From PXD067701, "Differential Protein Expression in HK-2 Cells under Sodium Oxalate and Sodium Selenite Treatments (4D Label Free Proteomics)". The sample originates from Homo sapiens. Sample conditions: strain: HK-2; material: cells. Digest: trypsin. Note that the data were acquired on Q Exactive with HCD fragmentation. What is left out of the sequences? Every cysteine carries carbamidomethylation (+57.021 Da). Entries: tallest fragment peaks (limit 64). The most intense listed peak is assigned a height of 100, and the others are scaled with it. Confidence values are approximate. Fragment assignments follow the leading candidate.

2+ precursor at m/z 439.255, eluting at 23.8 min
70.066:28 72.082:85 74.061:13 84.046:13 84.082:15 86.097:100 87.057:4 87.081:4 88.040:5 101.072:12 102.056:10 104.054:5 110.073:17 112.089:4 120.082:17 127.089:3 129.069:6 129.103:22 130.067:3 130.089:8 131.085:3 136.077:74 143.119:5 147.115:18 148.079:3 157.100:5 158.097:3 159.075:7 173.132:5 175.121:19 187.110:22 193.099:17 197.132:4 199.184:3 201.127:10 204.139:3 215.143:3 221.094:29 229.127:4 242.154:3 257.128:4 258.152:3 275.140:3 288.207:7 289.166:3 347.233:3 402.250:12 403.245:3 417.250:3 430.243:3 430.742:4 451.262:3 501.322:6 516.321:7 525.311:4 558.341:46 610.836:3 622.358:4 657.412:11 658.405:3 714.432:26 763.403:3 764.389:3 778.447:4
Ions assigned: y1 (175.121); y2 (289.166); y3 (402.250); y4 (501.322); y5 (558.341); y6 (657.412); y7 (714.432); b2 (221.094); y1-NH3 (158.097); a2 (193.099); precursor-H2O++ (430.243); precursor-NH3++ (430.742); internal-GV-CO (129.103); internal-GV (157.100); immonium V (72.082); immonium L/I (86.097); immonium N (87.057); immonium R-NH3 (112.089); immonium Y (136.077)
Likeliest peptide: YGVGVLNR, 99%
Modified residues: none | Theoretical neutral mass: 876.4818 Da